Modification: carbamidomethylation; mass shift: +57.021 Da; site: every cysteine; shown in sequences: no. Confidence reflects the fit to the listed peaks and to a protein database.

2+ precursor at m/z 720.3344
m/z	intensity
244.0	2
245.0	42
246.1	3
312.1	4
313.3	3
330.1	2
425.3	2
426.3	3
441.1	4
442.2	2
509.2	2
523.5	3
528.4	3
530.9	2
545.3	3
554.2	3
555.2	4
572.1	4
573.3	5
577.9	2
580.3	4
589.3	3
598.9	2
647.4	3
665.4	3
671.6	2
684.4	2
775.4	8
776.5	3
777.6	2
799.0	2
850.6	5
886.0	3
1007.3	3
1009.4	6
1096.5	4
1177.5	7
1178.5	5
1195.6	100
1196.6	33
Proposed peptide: STDKSQQSFSVPE (secure, 99%)
Molecular formula: C60H94N16O25
Theoretical neutral mass: 1438.6576 Da
Precursor mass error: -2.3 ppm
Matched intensity: 68%
Cleavages seen: 4 of 12
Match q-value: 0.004
Protein match: Nuclear polyadenylated RNA-binding protein nab2 (nab2, O13713)
Position in protein: 102-114
Species: Schizosaccharomyces pombe
Neutral mass: 1438.654 Da
Residues the ladder does not order: S1-Q7, S8-F9, P12-E13
Annotation: 245.0 -> y2, 665.4 -> y6, 775.4 -> b7, 1009.4 -> b9, 1096.5 -> b10, 1177.5 -> b11-H2O, 1195.6 -> b11, 1196.6 -> b11 isotope

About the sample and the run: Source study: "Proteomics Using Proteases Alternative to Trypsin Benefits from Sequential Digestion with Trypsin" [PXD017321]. In terms of species, the sample is from Schizosaccharomyces pombe OY26. The instrument was LTQ Orbitrap Elite, and the fragmentation method was CID. Expect fragment mass errors of up to 0.5 m/z.